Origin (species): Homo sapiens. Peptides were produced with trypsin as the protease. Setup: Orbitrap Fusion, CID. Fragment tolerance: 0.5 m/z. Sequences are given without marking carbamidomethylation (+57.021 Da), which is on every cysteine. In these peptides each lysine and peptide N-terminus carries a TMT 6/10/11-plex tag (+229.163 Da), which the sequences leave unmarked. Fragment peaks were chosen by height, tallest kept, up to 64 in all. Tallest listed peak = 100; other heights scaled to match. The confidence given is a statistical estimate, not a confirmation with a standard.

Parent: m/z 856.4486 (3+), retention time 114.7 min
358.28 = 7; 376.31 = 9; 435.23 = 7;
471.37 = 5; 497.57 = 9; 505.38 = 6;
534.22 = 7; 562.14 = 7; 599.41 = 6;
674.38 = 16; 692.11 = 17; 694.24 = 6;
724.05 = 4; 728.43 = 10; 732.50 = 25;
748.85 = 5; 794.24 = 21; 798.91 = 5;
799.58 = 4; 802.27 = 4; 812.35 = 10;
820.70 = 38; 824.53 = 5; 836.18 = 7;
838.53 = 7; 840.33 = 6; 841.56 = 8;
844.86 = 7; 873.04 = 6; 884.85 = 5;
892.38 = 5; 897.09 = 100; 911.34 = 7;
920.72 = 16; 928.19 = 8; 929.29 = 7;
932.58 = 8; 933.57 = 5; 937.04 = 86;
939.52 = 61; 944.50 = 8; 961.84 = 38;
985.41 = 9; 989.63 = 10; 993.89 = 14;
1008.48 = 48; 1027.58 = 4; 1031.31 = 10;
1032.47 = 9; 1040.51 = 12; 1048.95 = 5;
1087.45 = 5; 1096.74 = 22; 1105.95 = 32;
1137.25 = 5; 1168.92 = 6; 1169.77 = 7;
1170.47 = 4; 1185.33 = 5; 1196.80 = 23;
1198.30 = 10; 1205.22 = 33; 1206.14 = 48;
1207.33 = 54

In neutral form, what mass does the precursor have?
Neutral mass = 3 × (m/z − 1.00728) = 2566.324 Da.

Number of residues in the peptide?
Peptide length = 15 residues.

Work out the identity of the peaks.
y1 (376.31) | b2 (471.37) | y4++ (497.57) | y2 (505.38) | b3 (599.41) | y7++ (692.11) | b4 (728.43) | b5 (799.58) | y9++ (820.70) | y10++ (884.85) | y11++ (920.72) | y12++ (985.41) | y4 (993.89) | y13-NH3++ or y13-H2O++ (1040.51) | y13++ (1048.95) | b14++ or y14-H2O++ (1096.74) | y14++ (1105.95)

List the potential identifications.
1. QLQEAEQEMEEMKEK, probability 99%

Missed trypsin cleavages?
1 (after K13).

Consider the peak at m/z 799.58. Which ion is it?
m/z 799.58 = b5; the first 5 residues (QLQEA), charge 1+.

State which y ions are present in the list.
y1, y2, y4, y7, y9, y10, y11, y12, y13 and y14.

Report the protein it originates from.
Golgin subfamily B member 1 (GOLGB1, Q14789), residues 1663 to 1677.